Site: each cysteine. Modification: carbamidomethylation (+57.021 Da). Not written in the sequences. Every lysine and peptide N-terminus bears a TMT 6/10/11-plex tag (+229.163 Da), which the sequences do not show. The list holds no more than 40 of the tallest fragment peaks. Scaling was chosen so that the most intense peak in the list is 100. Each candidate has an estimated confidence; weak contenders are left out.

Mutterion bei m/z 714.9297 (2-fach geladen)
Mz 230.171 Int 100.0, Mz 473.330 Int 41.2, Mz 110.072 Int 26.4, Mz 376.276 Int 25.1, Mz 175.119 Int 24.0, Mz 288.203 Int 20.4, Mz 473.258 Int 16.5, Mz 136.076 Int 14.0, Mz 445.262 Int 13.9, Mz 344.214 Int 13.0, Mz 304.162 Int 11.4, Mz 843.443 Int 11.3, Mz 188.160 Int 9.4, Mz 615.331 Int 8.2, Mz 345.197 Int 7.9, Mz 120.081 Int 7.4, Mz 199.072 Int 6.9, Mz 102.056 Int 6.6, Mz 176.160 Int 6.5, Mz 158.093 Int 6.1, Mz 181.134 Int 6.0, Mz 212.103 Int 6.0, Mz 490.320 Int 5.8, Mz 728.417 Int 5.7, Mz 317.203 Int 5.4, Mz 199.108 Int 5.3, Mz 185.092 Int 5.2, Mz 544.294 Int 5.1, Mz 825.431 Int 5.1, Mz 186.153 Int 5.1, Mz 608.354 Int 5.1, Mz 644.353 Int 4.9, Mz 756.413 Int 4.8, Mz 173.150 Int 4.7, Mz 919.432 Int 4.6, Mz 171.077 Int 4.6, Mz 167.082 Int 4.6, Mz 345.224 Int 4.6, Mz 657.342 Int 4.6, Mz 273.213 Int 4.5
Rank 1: NEPSVSIPK
Confidence: almost certain
Monoisotopic mass: 1427.8390 Da
Precursor error: +4.1 ppm
From protein: Protein PRRC2C (Prrc2c, Q3TLH4)
Protein positions: 915-923
Protein's organism: Mus musculus
Order not fixed by the main ion series: P3-S4
Annotation:
Mz 230.171 Int 100.0 "whole tag", Mz 473.330 Int 41.2 "y2", Mz 110.072 Int 26.4 "none", Mz 376.276 Int 25.1 "y1", Mz 175.119 Int 24.0 "none", Mz 288.203 Int 20.4 "none", Mz 473.258 Int 16.5 "b2", Mz 136.076 Int 14.0 "none", Mz 445.262 Int 13.9 "a2", Mz 344.214 Int 13.0 "b1", Mz 304.162 Int 11.4 "none", Mz 843.443 Int 11.3 "b6", Mz 188.160 Int 9.4 "none", Mz 615.331 Int 8.2 "none", Mz 345.197 Int 7.9 "none", Mz 120.081 Int 7.4 "none", Mz 199.072 Int 6.9 "none", Mz 102.056 Int 6.6 "immonium E", Mz 176.160 Int 6.5 "none", Mz 158.093 Int 6.1 "none", Mz 181.134 Int 6.0 "none", Mz 212.103 Int 6.0 "none", Mz 490.320 Int 5.8 "none", Mz 728.417 Int 5.7 "a5", Mz 317.203 Int 5.4 "none", Mz 199.108 Int 5.3 "none", Mz 185.092 Int 5.2 "none", Mz 544.294 Int 5.1 "none", Mz 825.431 Int 5.1 "b6-H2O", Mz 186.153 Int 5.1 "none", Mz 608.354 Int 5.1 "none", Mz 644.353 Int 4.9 "none", Mz 756.413 Int 4.8 "b5", Mz 173.150 Int 4.7 "none", Mz 919.432 Int 4.6 "none", Mz 171.077 Int 4.6 "none", Mz 167.082 Int 4.6 "none", Mz 345.224 Int 4.6 "none", Mz 657.342 Int 4.6 "b4", Mz 273.213 Int 4.5 "none"

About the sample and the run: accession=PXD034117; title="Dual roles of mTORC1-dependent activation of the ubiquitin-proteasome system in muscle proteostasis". The sample was taken from Mus musculus. Recorded for this sample: material: skeletal muscle. The proteins underwent trypsin digestion. The instrument used was Q Exactive HF.